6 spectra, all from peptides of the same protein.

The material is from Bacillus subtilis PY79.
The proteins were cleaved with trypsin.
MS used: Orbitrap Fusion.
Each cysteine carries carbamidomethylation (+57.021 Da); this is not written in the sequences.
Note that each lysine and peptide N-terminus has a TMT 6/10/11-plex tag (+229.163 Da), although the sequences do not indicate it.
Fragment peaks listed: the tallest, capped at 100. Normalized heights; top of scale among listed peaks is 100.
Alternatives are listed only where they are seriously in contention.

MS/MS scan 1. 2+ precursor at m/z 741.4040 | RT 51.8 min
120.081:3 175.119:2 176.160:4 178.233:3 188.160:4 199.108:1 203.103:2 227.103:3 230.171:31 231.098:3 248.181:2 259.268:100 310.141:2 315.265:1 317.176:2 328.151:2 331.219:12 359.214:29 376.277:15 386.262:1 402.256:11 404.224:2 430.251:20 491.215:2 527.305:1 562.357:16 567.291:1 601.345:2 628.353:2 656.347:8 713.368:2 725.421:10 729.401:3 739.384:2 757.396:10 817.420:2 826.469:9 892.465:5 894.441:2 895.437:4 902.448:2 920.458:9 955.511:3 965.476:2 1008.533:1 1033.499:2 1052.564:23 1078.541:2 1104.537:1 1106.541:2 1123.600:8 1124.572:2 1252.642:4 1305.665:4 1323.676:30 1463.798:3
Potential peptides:
* EAPETYWK 99%
Ions assigned: {"PE-CO internal": 199.108, "ET-CO internal": 203.103, "PE internal": 227.103, "intact tag": 230.171, "ET internal": 231.098, "PET-H2O internal": 310.141, "PET internal": 328.151, "a(1)": 331.219, "b(1)": 359.214, "y(1)": 376.277, "a(2)": 402.256, "b(2)": 430.251, "PETY internal": 491.215, "b(3)": 527.305, "y(2)": 562.357, "a(4)": 628.353, "b(4)": 656.347, "y(3)": 725.421, "a(5)": 729.401, "b(5)-H2O": 739.384, "b(5)": 757.396, "y(4)": 826.469, "a(6)": 892.465, "b(6)-H2O": 902.448, "b(6)": 920.458, "y(5)": 955.511, "y(6)": 1052.564, "a(7)": 1078.541, "b(7)": 1106.541, "y(7)": 1123.600}

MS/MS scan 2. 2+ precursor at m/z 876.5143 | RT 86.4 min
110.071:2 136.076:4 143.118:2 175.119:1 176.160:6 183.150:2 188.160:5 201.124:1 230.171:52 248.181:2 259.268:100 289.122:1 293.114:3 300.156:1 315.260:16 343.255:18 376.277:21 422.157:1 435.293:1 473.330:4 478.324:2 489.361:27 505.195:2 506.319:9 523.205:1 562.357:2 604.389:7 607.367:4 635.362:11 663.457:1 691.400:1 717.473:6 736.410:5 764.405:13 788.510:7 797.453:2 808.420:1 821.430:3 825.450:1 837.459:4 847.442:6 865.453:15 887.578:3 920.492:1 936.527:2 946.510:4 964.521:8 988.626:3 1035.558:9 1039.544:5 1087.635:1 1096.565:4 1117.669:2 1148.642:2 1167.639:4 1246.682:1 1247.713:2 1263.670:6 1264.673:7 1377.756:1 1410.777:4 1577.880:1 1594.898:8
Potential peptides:
* IYEETVALDIK 99%
Ions assigned: {"imm(Y)": 136.076, "TV internal": 201.124, "intact tag": 230.171, "YE internal": 293.114, "ALD internal": 300.156, "a(1)": 315.260, "b(1)": 343.255, "y(1)": 376.277, "YEE internal": 422.157, "a(2)": 478.324, "y(2)": 489.361, "b(2)": 506.319, "YEET internal": 523.205, "y(3)": 604.389, "a(3)": 607.367, "b(3)": 635.362, "y(4)": 717.473, "a(4)": 736.410, "b(4)": 764.405, "y(5)": 788.510, "a(5)": 837.459, "b(5)-H2O": 847.442, "b(5)": 865.453, "y(6)": 887.578, "a(6)": 936.527, "b(6)-H2O": 946.510, "b(6)": 964.521, "y(7)": 988.626, "b(7)": 1035.558, "y(8)": 1117.669, "b(8)": 1148.642, "b(9)": 1263.670, "b(9) M+1": 1264.673}

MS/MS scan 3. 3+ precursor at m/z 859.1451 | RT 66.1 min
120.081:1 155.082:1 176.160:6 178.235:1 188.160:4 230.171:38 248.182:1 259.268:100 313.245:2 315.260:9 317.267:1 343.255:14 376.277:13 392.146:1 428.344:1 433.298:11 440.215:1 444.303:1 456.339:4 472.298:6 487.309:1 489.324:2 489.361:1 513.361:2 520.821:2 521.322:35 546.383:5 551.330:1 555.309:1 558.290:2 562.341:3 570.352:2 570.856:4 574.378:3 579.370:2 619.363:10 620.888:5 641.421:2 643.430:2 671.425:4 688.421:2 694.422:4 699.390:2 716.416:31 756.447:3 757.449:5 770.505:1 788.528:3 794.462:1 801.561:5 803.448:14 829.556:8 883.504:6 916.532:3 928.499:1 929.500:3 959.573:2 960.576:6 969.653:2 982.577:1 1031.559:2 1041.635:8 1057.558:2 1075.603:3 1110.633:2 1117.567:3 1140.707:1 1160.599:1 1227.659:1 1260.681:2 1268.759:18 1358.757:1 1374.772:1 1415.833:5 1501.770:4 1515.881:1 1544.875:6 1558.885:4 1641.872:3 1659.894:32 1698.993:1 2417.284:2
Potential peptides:
* LEKPDVQFEDISPGEGK 99%
Ions assigned: {"imm(F)": 120.081, "PG internal": 155.082, "intact tag": 230.171, "a(1)": 315.260, "b(1)": 343.255, "y(1)": 376.277, "FED internal": 392.146, "y(2)": 433.298, "PDVQ internal": 440.215, "a(2)": 444.303, "b(2)": 472.298, "EK internal": 487.309, "b(5) 2+": 521.322, "y(3)": 562.341, "b(6) 2+": 570.856, "y(4)": 619.363, "y(5)-NH3": 699.390, "y(5)": 716.416, "a(3)": 801.561, "y(6)": 803.448, "b(3)": 829.556, "y(7)": 916.532, "y(8)": 1031.559, "b(5)": 1041.635, "b(6)": 1140.707, "y(9)": 1160.599, "b(7)": 1268.759, "b(8)": 1415.833, "b(9)": 1544.875, "b(10)": 1659.894}

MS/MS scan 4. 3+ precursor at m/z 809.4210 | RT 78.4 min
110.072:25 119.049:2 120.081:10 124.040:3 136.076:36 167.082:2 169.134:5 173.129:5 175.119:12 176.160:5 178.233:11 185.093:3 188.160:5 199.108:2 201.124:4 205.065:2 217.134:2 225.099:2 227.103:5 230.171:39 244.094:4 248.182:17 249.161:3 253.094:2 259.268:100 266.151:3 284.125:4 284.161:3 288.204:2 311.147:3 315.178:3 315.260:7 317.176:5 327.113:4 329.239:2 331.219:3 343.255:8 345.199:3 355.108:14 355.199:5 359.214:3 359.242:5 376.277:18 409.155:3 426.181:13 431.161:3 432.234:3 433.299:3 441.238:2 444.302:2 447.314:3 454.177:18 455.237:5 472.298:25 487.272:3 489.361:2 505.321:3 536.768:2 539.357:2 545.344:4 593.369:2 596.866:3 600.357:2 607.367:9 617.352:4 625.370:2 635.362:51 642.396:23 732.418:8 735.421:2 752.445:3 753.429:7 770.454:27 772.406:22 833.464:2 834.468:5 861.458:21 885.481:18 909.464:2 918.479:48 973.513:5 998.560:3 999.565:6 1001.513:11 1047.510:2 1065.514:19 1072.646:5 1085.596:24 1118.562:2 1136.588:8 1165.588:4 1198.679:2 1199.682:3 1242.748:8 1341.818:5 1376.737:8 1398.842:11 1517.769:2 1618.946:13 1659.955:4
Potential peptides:
* IEYPEGM[Oxidation]YLSIDQPSVALR 99%
Ions assigned: {"imm(Y)": 136.076, "PS-H2O internal": 167.082, "LS-CO internal": 173.129, "y(1)": 175.119, "PS internal": 185.093, "PE-CO internal": 199.108, "LS internal": 201.124, "GM[Oxidation] internal": 205.065, "PE internal": 227.103, "intact tag": 230.171, "DQ internal": 244.094, "PSV-H2O internal": 266.151, "PEG internal": 284.125, "PSV internal": 284.161, "y(2)": 288.204, "a(1)": 315.260, "b(1)": 343.255, "PSVA internal": 355.199, "y(3)": 359.242, "PEGM[Oxidation] internal": 431.161, "a(2)": 444.302, "b(2)": 472.298, "y(5)": 545.344, "a(3)": 607.367, "b(3)-H2O": 617.352, "y(6)-NH3": 625.370, "b(3)": 635.362, "y(6)": 642.396, "b(4)": 732.418, "y(7)-H2O": 752.445, "y(7)-NH3": 753.429, "y(7)": 770.454, "a(5)": 833.464, "b(5)": 861.458, "y(8)": 885.481, "b(6)": 918.479, "y(9)": 998.560, "b(7)-CH4SO": 1001.513, "b(7)-H2O": 1047.510, "b(7)": 1065.514, "y(10)": 1085.596, "y(11)": 1198.679, "y(11) M+1": 1199.682}

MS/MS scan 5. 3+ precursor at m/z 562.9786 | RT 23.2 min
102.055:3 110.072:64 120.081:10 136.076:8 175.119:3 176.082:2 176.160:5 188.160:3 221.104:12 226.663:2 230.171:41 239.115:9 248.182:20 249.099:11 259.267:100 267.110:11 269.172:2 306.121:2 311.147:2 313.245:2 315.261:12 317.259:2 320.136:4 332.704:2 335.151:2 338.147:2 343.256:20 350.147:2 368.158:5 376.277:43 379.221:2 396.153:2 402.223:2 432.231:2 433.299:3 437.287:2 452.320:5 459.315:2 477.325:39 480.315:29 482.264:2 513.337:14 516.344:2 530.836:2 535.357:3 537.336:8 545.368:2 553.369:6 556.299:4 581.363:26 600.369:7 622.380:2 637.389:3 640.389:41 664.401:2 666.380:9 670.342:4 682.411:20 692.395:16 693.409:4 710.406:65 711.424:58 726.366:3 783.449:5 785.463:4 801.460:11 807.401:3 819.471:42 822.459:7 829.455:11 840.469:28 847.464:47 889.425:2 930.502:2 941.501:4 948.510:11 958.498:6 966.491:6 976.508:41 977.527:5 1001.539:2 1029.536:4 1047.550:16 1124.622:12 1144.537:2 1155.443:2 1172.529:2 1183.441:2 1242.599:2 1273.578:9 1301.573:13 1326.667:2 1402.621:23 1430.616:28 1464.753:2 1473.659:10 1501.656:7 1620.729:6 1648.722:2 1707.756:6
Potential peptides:
* IHTEHEAYTK 99%
Ions assigned: {"imm(E)": 102.055, "imm(H)": 110.072, "imm(Y)": 136.076, "HT-H2O internal": 221.104, "intact tag": 230.171, "HT internal": 239.115, "EH-H2O internal": 249.099, "EH internal": 267.110, "a(1)": 315.261, "HEA-H2O internal": 320.136, "HEA internal": 338.147, "b(1)": 343.256, "HTE-H2O internal": 350.147, "HTE internal": 368.158, "y(1)": 376.277, "EHE internal": 396.153, "a(2)": 452.320, "y(2)-H2O": 459.315, "y(2)": 477.325, "b(2)": 480.315, "a(3)": 553.369, "b(3)": 581.363, "y(3)-H2O": 622.380, "y(3)": 640.389, "a(4)": 682.411, "b(4)-H2O": 692.395, "b(4)": 710.406, "y(4)": 711.424, "a(5)": 819.471, "y(5)-H2O": 822.459, "b(5)-H2O": 829.455, "y(5)": 840.469, "b(5)": 847.464, "a(6)": 948.510, "b(6)-H2O": 958.498, "b(6)": 976.508, "y(6)": 977.527, "b(7)-H2O": 1029.536, "b(7)": 1047.550, "y(9)-H2O": 1326.667}

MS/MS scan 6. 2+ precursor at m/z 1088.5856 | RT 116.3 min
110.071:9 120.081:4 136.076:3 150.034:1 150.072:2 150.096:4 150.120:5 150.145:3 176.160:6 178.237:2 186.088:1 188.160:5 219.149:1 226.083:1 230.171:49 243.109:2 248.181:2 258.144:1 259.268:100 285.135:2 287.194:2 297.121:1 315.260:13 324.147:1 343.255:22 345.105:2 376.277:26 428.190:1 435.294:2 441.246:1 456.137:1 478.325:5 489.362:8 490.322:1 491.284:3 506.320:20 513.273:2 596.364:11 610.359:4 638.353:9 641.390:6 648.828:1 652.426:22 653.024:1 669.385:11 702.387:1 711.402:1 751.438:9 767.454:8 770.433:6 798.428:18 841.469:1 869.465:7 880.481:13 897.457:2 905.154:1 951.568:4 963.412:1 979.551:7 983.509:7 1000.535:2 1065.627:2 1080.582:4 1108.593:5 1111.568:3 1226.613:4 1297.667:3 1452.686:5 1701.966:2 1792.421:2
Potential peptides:
* LYYEANQNAIDYIK 99%
Ions assigned: {"imm(Y)": 136.076, "intact tag": 230.171, "a(1)": 315.260, "b(1)": 343.255, "y(1)": 376.277, "ANQN internal": 428.190, "a(2)": 478.325, "y(2)": 489.362, "b(2)": 506.320, "a(3)": 641.390, "y(3)": 652.426, "b(3)": 669.385, "y(4)": 767.454, "a(4)": 770.433, "b(4)": 798.428, "a(5)": 841.469, "b(5)": 869.465, "y(6)": 951.568, "b(6)": 983.509, "y(7)": 1065.627, "b(7)": 1111.568}

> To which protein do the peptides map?
Putative Rieske 2Fe-2S iron-sulfur protein YhfW (yhfW, O07622).

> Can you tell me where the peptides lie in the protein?
EAPETYWK (9-16), LYYEANQNAIDYIK (100-113), IHTEHEAYTK (143-152), IYEETVALDIK (201-211), IEYPEGMYLSIDQPSVALR (264-282), LEKPDVQFEDISPGEGK (421-437).

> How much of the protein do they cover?
The peptides cover 79 of the 509 residues, i.e. 16%.